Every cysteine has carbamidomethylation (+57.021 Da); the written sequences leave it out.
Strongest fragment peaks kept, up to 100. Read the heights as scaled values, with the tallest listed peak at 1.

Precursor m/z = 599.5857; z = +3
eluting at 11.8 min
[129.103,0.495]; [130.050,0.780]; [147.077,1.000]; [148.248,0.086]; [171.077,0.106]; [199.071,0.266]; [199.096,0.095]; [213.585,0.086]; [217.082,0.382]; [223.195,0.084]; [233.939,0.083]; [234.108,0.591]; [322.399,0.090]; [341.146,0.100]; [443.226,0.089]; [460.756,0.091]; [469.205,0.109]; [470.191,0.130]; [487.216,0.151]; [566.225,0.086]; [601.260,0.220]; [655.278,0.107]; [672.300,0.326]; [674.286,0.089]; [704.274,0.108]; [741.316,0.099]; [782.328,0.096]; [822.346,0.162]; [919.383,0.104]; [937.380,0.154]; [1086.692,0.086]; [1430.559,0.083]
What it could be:
#1 DNKENASTDDKESESQ [0.99]
Error: +0.5 ppm; Matched intensity: 72%; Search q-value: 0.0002; Species: Trichoplusia ni
Peaks accounted for:
- 130.050: y1-NH3
- 147.077: y1
- 171.077: b3-NH3++
- 217.082: y2-NH3
- 234.108: y2
- 341.146: b3-NH3
- 443.226: int KENA
- 469.205: b4-H2O
- 470.191: b4-NH3
- 487.216: b4
- 601.260: b5
- 655.278: b6-NH3
- 672.300: b6
- 674.286: b12++
- 741.316: b7-H2O
- 782.328: b14++
- 822.346: y7
- 937.380: y8

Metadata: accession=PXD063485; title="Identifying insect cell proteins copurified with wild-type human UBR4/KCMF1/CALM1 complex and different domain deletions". organism=Trichoplusia ni. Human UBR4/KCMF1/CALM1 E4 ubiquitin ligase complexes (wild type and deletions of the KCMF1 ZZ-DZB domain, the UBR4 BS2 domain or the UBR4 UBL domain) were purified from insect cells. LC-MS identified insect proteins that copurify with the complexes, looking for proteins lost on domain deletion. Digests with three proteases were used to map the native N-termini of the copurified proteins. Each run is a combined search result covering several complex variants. The sample: strain: High Five cells; material: purified recombinant human UBR4/KCMF1/CALM1 complex with copurified insect proteins; extract: HisTrap affinity and size-exclusion purification. Cleaved with Asp-N. Instrument used: Orbitrap Exploris 480. Fragmentation used: HCD.